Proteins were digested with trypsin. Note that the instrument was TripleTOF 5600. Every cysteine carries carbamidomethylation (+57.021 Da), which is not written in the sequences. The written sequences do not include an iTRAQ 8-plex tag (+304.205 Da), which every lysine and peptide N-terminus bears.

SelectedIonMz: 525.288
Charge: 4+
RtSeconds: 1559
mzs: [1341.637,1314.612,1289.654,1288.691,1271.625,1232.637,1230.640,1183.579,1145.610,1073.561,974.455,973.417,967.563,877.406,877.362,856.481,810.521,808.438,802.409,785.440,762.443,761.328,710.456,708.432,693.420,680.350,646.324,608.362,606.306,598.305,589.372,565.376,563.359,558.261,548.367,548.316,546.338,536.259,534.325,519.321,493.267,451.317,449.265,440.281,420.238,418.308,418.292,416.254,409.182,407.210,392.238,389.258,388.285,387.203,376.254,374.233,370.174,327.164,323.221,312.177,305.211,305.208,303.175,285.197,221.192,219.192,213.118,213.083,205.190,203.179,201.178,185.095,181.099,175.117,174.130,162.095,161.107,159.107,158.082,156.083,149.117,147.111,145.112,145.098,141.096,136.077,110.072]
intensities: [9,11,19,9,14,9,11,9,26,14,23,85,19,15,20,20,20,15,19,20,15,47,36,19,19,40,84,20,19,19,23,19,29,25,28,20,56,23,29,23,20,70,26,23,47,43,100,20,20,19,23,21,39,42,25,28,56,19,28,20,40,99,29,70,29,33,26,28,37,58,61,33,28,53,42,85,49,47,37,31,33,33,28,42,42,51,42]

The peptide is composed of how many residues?
13 residues.

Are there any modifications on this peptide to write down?
No, none.

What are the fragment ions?
175.12,y1 +R
387.20,y3 +PD
646.32,y6 +GTT
761.33,y7 +D
973.42,y9 +PD
418.29,b1 +I
693.42,b3 +QF
563.36,b4 2+ +K
856.48,b10 2+
370.17,y3-NH3
185.10,y3-H2O 2+
305.21,cleaved tag

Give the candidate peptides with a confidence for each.
IQFKPDDGTTPDR
Match confidence: 99%